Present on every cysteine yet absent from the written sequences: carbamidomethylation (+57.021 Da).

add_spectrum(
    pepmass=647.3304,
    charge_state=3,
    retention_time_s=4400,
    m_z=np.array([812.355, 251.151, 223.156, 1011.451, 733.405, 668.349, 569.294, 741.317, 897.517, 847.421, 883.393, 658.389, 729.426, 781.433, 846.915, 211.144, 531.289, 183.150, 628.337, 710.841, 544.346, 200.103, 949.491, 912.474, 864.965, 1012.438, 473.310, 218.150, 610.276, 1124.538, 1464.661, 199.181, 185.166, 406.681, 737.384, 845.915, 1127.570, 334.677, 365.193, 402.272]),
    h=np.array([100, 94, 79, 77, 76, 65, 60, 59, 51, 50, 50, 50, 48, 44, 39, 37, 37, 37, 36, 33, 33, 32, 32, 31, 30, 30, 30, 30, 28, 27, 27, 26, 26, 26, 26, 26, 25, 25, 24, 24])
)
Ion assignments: 531.289 is y4; 668.349 is y5 +H; 334.677 is y5²⁺; 781.433 is y6 +L; 912.474 is y7 +M; 251.151 is b2 +HL; 223.156 is a2
ID: HLILDGDTYMLHVQER (fairly confident, 90%)
Mods: none
Matched intensity: 22%
Organism: Chlamydomonas reinhardtii
Measured neutral mass: 1938.969 Da
Probably co-isolated: GVHAMGGMAAQIPIKDDPAANAAALAK/4 at m/z 648.09, with 218.150 is y2; 365.193 is b4; 402.272 is y4; 473.310 is y5; 544.346 is y6; 610.276 is b7; 658.389 is y7; 729.426 is y8; 741.317 is b8; 812.355 is b9; 883.393 is b10; 897.517 is y10; 1011.451 is b11; 1124.538 is b12; 1127.570 is y12

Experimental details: Origin (species): Chlamydomonas reinhardtii. The study examines how the LHC-like protein LHL4, induced by UV-B and blue light photoreceptor signalling in Chlamydomonas reinhardtii, protects photosystem II under light stress. Crosslinking mass spectrometry was applied to LHL4-containing blue native gel bands from thylakoids to map its interaction with monomeric photosystem II core complexes. Protein digestion was performed with trypsin. What were the spectra measured on? Orbitrap Exploris 480.